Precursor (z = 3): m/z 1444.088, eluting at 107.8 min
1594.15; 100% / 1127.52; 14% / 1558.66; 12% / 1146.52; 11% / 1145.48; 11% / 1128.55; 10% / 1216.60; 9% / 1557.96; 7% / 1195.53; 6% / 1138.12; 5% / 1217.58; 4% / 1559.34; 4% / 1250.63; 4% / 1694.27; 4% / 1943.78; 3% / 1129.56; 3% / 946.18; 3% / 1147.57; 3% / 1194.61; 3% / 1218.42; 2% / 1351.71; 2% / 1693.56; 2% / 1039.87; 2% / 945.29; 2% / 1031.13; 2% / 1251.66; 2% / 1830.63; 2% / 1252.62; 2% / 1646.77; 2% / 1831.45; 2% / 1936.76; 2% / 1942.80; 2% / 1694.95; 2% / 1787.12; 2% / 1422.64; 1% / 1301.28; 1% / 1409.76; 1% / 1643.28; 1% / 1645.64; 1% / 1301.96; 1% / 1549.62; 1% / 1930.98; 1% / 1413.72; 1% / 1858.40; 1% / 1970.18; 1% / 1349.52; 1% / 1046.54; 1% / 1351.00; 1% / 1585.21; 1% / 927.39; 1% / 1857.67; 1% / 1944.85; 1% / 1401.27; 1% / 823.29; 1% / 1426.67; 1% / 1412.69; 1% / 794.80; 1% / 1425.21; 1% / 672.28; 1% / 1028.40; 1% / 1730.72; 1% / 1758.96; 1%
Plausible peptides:
* [TMT6plex]-TELVSSVTVAPVTSENVNPVC[Carbamidomethyl]SGGAGPAAVGNSETLSSVK[TMT6plex] (90%)
Mods: a TMT 6/10/11-plex tag on the N-terminus, carbamidomethylation on C21 and a TMT 6/10/11-plex tag on K40
Chemical formula: C178[13C]8H311N47[15N]2O66S
Share of listed intensity explained: 20%
Protein's organism: Mus musculus
Measured neutral mass: 4329.242 Da
Stretches of unproven order: T1-V7, T8-V9, P11-V17, N18-V20, C21-K40
Peak annotations: y20 2+ = 1039.87; y23 2+ = 1194.61; y30 2+ = 1557.96; y33 2+ = 1693.56; b7 = 945.29; b9 = 1145.48; b10 = 1216.60; b9-H2O or b20 2+ = 1127.52; b10 isotope = 1217.58

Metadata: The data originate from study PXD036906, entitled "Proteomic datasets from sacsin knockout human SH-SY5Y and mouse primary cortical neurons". The sample was obtained from Mus musculus. For digestion, trypsin was used. Fragment ions were generated by CID. MS2 resolution: low (0.5 m/z tolerance).